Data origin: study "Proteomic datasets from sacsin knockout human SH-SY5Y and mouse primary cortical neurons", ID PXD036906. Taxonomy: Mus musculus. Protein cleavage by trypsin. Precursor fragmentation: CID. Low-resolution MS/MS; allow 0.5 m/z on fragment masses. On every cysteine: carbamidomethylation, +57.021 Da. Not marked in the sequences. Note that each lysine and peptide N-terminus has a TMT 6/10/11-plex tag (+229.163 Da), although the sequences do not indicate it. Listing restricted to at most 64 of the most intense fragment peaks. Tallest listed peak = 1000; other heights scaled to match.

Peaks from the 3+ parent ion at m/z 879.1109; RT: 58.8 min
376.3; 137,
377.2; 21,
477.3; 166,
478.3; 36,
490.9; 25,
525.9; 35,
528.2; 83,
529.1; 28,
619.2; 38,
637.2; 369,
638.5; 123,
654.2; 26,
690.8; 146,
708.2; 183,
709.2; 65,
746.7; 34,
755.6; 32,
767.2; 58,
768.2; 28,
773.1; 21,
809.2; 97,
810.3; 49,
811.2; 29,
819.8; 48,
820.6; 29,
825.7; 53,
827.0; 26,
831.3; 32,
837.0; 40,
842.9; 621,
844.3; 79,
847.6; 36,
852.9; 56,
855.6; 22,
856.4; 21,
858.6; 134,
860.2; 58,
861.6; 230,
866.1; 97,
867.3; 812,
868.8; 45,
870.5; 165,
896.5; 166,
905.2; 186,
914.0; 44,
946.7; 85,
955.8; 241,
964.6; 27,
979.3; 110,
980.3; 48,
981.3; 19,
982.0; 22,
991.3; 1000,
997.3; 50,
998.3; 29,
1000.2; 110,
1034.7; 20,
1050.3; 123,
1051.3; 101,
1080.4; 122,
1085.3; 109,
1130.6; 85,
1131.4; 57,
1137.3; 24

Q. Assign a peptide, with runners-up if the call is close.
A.
1) SSSYIVLASNEEETSTACTK [firm]

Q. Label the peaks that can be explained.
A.
y1	376.3
y1 13C	377.2
y2	477.3
y2 13C	478.3
y3	637.2
b4	654.2
b11^2+	690.8
y4	708.2
y4 13C	709.2
b5	767.2
b5 13C	768.2
y5	809.2
y5 13C	810.3
b6	866.1
b14^2+	870.5
y6	896.5
b7 or y7-H2O	979.3
y16^2+	991.3
y7	997.3
y7 13C	998.3
b17^2+	1000.2
b8	1050.3
b8 13C	1051.3
b18^2+	1080.4
b19^2+	1130.6

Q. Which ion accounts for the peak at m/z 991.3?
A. m/z 991.3: y16^2+, the last 16 residues (IVLASNEEETSTACTK), charge 2+.

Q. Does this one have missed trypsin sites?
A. Zero missed sites.

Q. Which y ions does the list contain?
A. y1, y2, y3, y4, y5, y6, y7 and y16.

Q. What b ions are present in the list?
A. b4, b5, b6, b8, b11, b14, b17, b18 and b19.